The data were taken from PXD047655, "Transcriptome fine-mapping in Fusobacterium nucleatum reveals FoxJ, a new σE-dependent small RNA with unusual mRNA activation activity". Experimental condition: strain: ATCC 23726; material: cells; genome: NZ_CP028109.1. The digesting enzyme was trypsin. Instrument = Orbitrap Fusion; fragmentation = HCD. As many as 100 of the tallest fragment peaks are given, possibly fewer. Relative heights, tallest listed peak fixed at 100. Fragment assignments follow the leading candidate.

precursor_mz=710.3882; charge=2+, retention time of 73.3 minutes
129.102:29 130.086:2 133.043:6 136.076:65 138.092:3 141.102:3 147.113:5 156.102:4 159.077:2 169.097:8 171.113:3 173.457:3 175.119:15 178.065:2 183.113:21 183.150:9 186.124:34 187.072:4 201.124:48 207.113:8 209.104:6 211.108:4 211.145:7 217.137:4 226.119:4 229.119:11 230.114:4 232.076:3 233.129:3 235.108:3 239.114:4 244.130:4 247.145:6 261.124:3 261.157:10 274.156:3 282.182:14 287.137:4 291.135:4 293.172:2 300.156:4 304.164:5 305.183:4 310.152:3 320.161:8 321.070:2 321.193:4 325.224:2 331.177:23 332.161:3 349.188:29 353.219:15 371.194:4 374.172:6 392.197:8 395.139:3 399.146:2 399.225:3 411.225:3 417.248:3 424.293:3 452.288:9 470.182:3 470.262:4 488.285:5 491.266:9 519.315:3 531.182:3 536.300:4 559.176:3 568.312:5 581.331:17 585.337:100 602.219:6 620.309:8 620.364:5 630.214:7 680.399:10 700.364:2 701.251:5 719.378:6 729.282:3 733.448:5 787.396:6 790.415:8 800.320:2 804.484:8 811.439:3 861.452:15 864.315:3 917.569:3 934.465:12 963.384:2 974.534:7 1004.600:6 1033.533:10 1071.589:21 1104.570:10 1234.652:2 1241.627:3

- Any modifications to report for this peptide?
  No.

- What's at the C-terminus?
  Lysine, K.

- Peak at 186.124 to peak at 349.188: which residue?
  It works out to 163.064, which fits tyrosine (Y) (residue mass 163.063).

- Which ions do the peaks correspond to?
  129.10 y1-H2O; 130.09 y1-NH3; 136.08 Y immonium; 147.11 y1; 169.10 b2-NH3; 186.12 b2; 244.13 y2-NH3; 261.16 y2; 282.18 int. PLA; 300.16 int. AVE; 321.19 a3; 331.18 b3-H2O; 332.16 b3-NH3; 349.19 b3; 353.22 int. PLAA; 371.19 int. AAVE; 392.20 y3; 399.23 int. AVEV; 452.29 int. PLAAV; 491.27 y4; 536.30 y10^2+; 581.33 int. PLAAVE; 620.31 y5; 719.38 y6; 790.42 y7; 861.45 y8; 974.53 y9; 1071.59 y10; 1234.65 y11

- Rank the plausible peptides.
  GKYPLAAVEVMNK, 99%
Likely also present: EVYAC(cam)C(cam)THAVFSDPAIER, charge 3, m/z 708.99; its peaks: 175.12 y1; 229.12 b2; 304.16 y2; 417.25 y3; 488.29 y4; 585.34 y5; 700.36 y6; 787.40 y7; 934.47 y8; 1033.53 y9; 1104.57 y10; 1241.63 y11